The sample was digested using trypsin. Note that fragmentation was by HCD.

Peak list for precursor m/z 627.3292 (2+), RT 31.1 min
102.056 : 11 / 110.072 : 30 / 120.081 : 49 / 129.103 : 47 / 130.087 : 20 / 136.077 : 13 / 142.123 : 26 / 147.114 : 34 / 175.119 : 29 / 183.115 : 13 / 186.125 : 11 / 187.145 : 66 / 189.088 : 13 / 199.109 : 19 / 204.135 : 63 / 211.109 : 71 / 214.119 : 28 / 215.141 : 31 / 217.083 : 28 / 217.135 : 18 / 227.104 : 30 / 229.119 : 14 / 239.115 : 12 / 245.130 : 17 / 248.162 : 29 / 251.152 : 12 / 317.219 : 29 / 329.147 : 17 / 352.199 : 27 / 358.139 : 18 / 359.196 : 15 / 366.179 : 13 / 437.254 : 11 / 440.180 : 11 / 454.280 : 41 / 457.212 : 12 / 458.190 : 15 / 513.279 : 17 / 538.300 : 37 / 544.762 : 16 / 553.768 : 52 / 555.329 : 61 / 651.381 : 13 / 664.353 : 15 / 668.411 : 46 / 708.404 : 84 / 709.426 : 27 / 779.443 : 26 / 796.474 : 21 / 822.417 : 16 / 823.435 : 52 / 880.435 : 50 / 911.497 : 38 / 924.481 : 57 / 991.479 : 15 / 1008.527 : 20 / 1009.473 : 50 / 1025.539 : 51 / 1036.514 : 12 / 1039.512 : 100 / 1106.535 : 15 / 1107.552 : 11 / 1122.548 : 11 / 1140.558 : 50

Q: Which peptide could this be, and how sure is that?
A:
* [Acetyl]-SVNDQITHIGK (firm, 99%)

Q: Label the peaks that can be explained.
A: 102.056 is a1, 110.072 is imm H, 129.103 is y1-H2O, 130.087 is y1-NH3, 147.114 is y1, 186.125 is y2-H2O, 204.135 is y2, 211.109 is b2-H2O, 229.119 is b2, 317.219 is y3, 329.147 is int. VND, 352.199 is int. ITH, 358.139 is int. NDQ, 437.254 is y4-NH3, 440.180 is b4-H2O, 454.280 is y4, 458.190 is b4, 513.279 is y9^2, 538.300 is y5-NH3, 555.329 is y5, 651.381 is y6-NH3, 668.411 is y6, 779.443 is y7-NH3, 796.474 is y7, 911.497 is y8, 1008.527 is y9-NH3, 1025.539 is y9, 1107.552 is b10

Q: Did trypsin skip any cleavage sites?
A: The peptide contains none.

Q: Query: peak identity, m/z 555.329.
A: The annotation at m/z 555.329 is y5, which stands for the last 5 residues (THIGK), charge 1+.

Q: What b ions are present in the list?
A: b2, b4 and b10.

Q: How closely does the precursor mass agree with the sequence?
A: The error is +2.1 ppm, given a calculated m/z of 627.3279.